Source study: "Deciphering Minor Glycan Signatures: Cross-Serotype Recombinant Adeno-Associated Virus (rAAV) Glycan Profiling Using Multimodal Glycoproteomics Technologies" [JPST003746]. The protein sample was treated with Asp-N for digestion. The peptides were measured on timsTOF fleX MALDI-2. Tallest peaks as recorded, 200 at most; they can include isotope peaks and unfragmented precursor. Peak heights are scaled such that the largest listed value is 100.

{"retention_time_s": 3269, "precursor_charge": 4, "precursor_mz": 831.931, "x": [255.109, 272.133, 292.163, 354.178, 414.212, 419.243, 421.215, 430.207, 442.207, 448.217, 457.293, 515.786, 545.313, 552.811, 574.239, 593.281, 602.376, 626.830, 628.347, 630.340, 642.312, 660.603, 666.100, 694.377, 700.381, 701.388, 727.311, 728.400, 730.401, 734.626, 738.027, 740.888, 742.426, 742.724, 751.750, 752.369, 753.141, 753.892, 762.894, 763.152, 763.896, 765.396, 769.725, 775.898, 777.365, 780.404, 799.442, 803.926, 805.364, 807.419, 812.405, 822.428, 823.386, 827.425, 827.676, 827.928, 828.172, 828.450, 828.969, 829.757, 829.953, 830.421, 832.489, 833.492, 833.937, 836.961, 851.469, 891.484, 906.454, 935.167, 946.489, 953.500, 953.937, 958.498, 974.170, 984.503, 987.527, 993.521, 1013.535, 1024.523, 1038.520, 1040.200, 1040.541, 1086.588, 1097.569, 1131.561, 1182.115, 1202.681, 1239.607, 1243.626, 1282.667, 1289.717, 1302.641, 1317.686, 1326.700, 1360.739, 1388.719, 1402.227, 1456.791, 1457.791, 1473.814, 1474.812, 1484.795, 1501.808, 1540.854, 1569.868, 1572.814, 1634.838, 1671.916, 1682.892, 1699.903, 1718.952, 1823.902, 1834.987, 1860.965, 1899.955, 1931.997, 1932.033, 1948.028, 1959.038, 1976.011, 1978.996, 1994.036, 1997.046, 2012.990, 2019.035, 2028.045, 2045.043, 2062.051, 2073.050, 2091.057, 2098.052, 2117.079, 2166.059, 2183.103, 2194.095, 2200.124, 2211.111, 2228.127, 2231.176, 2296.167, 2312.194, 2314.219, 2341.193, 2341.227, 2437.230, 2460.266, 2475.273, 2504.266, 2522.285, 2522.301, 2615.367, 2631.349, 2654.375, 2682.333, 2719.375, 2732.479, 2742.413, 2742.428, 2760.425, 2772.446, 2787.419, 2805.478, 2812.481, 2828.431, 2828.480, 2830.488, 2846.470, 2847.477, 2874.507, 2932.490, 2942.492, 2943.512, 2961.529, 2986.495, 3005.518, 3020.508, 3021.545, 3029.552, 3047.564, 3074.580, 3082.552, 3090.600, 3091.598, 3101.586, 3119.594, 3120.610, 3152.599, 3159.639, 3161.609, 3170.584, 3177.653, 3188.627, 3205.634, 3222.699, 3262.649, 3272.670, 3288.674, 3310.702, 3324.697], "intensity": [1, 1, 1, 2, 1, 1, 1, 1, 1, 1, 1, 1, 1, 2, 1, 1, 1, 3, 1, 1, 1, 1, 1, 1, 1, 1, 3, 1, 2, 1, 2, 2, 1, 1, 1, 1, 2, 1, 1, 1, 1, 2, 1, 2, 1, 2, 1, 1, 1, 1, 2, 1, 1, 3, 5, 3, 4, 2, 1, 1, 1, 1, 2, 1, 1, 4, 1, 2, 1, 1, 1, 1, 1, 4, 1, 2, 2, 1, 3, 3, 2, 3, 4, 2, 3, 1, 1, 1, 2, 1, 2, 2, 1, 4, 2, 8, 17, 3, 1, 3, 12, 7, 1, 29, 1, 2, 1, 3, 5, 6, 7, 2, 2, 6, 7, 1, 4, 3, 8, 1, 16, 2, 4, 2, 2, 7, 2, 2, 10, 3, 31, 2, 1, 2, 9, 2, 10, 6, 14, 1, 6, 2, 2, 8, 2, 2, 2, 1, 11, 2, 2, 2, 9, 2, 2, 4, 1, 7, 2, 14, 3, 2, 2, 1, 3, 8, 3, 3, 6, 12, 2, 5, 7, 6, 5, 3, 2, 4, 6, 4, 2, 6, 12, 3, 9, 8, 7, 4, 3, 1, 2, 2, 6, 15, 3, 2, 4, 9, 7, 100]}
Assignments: 984.50 is y9; 1097.57 is y10; 1823.90 is y16; 2194.10 is y19; 272.13 is b2; 515.79 is b9^2; 1317.69 is b11; 1388.72 is b12; 1501.81 is b13; 1699.90 is b15; 2091.06 is b18; 2228.13 is b19; 2341.19 is b20; 2504.27 is b21; 2760.43 is b23; 958.50 is b24^3; 987.53 is b25^3; 3047.56 is b26; 1040.20 is b27^3; 3205.63 is b28; 255.11 is b2-NH3; 354.18 is b3-NH3; 1013.54 is b9-NH3; 1484.80 is b13-NH3; 1682.89 is b15-NH3; 1959.04 is b17-H2O; 2073.05 is b18-H2O; 2211.11 is b19-NH3; 1243.63 is b21-H2O^2; 2615.37 is b22-NH3; 2742.41 is b23-H2O; 2942.49 is b25-H2O; 3029.55 is b26-H2O; 3101.59 is b27-NH3; 3188.63 is b28-NH3; 1360.74 is a12; 1473.81 is a13; 1671.92 is a15; 2200.12 is a19; 3177.65 is a28; 827.43 is precursor-H2O^4; 827.68 is precursor-NH3^4; 3324.70 is precursor; 414.21 is internal HLY; 727.31 is internal PTYNNH; 827.93 is precursor-NH3^4 isotope; 828.17 is precursor-NH3^4 2nd isotope; 1040.54 is b27^3 isotope; 1474.81 is a13 isotope; 2943.51 is b25-H2O isotope
Putative peptide: DRVITTSTRTWALPTYNNHLYKQISSAST, very strong, 99%
Chemical formula: C146H230N42O47; Backbone bonds with an ion: 17 of 28; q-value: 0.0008; Cleavage: one end was not made by the enzyme